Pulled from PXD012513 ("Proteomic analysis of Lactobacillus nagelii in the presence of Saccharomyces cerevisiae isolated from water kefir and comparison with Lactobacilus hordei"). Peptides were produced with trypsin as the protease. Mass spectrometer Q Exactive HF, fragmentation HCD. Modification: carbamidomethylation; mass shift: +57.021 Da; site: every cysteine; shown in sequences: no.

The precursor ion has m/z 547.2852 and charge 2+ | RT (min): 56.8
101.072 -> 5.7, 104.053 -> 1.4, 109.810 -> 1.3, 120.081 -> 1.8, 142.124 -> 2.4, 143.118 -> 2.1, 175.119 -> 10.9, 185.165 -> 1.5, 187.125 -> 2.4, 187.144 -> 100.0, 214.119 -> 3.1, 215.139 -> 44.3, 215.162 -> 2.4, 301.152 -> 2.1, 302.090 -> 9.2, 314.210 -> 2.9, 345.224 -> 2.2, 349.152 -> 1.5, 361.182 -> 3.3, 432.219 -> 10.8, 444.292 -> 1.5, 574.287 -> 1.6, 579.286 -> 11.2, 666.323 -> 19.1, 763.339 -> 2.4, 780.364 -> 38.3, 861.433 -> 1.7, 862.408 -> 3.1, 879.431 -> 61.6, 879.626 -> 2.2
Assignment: TIVNSFAADR 99%
PTMs: none | Molecular formula: C47H76N14O16 | Monoisotopic mass: 1092.5564 Da | Error: -0.5 ppm
Peaks accounted for: y1 175.12, y3 361.18, y4 432.22, y5 579.29, y6 666.32, y7 780.36, y8 879.43, b2 215.14, b3 314.21, y7-NH3 763.34, y8-H2O 861.43, y8-NH3 862.41, a2 187.14, internal VN 214.12, internal VNS 301.15, internal NSF 349.15, F immonium 120.08